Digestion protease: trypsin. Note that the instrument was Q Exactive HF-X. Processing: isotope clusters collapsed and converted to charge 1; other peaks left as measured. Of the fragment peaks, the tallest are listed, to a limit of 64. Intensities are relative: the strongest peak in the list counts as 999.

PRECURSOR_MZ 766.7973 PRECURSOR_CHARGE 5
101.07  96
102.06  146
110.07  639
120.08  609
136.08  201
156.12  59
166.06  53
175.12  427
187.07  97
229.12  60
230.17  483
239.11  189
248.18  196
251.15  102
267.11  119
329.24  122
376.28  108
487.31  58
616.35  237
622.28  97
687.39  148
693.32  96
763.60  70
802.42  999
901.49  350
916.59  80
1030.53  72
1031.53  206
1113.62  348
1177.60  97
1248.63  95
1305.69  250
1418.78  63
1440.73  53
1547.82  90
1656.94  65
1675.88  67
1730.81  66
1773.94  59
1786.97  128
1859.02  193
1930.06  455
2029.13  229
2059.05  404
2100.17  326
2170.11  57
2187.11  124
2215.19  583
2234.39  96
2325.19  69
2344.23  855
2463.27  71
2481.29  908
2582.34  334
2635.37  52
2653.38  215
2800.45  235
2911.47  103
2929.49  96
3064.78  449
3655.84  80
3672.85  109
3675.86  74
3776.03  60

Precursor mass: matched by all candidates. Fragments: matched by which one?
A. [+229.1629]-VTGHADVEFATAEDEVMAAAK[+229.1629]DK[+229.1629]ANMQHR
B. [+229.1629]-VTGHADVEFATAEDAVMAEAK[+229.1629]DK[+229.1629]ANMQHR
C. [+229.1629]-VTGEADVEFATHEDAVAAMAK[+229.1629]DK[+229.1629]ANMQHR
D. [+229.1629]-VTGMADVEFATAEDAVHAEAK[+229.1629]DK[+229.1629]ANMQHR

C. Compare the matched b and y ions: 8 for A, 6 for B, 25 for C and 6 for D.

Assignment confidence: confident
Marked peaks: b6 at 802.42, y18 at 2481.29, y17 at 2344.23, imm(H) at 110.07, imm(F) at 120.08, y16 at 2215.19, cleaved tag at 230.17, y13 at 1930.06, y1 at 175.12, b7 at 901.49, y7 at 1113.62, y19 at 2582.34, y15 at 2100.17, b4 at 616.35, y21 at 2800.45, y14 at 2029.13, y20 at 2653.38, y12 at 1859.02, internal TH at 239.11, b5 at 687.39, imm(E) at 102.06, b1 at 329.24, internal HE at 267.11, y22-H2O at 2911.47, internal GE at 187.07, b9 at 1177.60, y22 at 2929.49, imm(Q) at 101.07, b10 at 1248.63, b28 at 3655.84, b8 at 1030.53, y18-H2O at 2463.27, b14 at 1730.81, y10 at 1656.94, internal VE at 229.12, b3 at 487.31, y20-H2O at 2635.37